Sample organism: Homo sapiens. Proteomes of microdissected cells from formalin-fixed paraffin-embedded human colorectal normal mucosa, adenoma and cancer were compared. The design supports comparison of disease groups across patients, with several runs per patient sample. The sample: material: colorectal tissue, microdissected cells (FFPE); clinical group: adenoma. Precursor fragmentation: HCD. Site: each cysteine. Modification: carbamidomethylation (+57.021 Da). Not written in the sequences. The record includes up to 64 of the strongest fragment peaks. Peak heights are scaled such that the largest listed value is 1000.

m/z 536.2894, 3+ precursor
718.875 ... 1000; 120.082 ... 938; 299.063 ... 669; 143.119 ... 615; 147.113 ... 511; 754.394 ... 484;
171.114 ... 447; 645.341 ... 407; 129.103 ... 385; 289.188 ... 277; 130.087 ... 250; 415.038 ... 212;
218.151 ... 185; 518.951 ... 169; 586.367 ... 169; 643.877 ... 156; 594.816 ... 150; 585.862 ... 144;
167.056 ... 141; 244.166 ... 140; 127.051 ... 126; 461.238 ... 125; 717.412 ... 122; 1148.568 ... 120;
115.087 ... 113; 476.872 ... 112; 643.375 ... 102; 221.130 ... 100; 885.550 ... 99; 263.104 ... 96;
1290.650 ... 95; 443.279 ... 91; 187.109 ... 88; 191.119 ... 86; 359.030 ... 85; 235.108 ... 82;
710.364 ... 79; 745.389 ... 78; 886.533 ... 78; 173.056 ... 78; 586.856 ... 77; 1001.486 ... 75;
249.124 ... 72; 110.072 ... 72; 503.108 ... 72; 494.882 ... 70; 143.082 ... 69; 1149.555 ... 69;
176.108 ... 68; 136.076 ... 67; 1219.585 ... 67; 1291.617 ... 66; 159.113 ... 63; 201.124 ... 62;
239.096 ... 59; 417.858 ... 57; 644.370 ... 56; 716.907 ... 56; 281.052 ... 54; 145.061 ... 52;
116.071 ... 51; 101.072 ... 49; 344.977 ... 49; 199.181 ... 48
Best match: VAFTDTERLIGDAAK [0.99]
Theoretical neutral mass: 1605.8362 Da; Matched intensity: 59%; Bond coverage: 8 of 14; Neutral mass: 1605.846 Da
Peak identities:
* 718.88 = y13 2+
* 120.08 = imm F
* 143.12 = a2
* 147.11 = y1
* 754.39 = y14 2+
* 171.11 = b2
* 645.34 = y12 2+
* 129.10 = y1-H2O
* 289.19 = y3
* 130.09 = y1-NH3
* 218.15 = y2
* 594.82 = y11 2+
* 461.24 = y5
* 115.09 = int AA-CO
* 221.13 = int FT-CO
* 710.36 = y13-NH3 2+
* 745.39 = y14-H2O 2+
* 173.06 = int GD
* 249.12 = int FT
* 143.08 = int AA
* 201.12 = y2-NH3
* 145.06 = int GD-CO